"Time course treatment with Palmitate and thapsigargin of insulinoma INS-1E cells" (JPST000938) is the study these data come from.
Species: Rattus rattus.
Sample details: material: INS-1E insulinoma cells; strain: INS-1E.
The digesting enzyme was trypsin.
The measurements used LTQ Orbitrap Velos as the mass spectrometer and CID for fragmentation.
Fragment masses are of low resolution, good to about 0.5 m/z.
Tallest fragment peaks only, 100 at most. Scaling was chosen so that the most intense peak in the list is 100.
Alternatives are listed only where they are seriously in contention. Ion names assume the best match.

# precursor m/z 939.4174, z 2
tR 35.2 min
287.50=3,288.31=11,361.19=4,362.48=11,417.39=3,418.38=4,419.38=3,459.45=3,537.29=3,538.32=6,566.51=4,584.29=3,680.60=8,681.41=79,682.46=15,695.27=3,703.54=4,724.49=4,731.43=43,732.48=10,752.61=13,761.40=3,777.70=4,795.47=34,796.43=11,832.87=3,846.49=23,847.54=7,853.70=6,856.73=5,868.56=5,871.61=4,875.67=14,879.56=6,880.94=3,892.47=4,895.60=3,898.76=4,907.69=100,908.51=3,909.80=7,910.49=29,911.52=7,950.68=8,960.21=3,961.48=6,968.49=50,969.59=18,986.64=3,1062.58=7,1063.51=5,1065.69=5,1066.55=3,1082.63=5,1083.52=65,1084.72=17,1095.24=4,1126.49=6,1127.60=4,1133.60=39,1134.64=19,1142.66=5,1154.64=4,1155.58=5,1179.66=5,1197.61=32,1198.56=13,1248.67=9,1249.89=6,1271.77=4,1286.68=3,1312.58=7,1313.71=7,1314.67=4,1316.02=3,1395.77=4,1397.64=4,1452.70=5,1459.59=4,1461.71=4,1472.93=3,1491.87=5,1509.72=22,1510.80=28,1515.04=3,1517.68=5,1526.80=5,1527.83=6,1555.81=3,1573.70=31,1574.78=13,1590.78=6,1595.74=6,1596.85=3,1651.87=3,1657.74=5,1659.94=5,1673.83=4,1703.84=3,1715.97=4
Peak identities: 288.31 -> y2 +LR, 417.39 -> y3 +E, 795.47 -> y6 +AC[Carbamidomethyl]M[Oxidation], 910.49 -> y7 +D, 1197.61 -> y10 +ATD, 1312.58 -> y11 +D, 1459.59 -> y12 +F, 362.48 -> b1 +[iTRAQ8plex]-G, 566.51 -> b3 +GF, 681.41 -> b4 +D, 752.61 -> b5 +A, 853.70 -> b6 +T, 968.49 -> b7 +D, 1083.52 -> b8 +D, 1154.64 -> b9 +A, 1461.71 -> b11 +C[Carbamidomethyl]M[Oxidation], 1590.78 -> b12 +E, 1703.84 -> b13 +L, 892.47 -> y7-H2O, 1179.66 -> y10-H2O, 950.68 -> b7-H2O, 1065.69 -> b8-H2O, 538.32 -> a3, 1286.68 -> a10, 682.46 -> b4 iso1, 796.43 -> y6 iso1, 911.52 -> y7 iso1, 969.59 -> b7 iso1, 1066.55 -> b8-H2O iso1, 1198.56 -> y10 iso1
ID: [iTRAQ8plex]-GGFDATDDAC[Carbamidomethyl]M[Oxidation]ELR
Match confidence: very strong
Mods: an iTRAQ 8-plex tag on the N-terminus, carbamidomethylation on C10 and oxidation on M11
Chemical formula: C69[13C]7H120N21[15N]O29S2
Error: -1.9 ppm
Intensity explained: 43%
Protein match: Bromodomain adjacent to zinc finger domain protein 1A (Baz1a, F1M4U9)
Protein positions: 577-590
Observed mass: 1876.820 Da
Order not fixed by the main ion series: C10-M11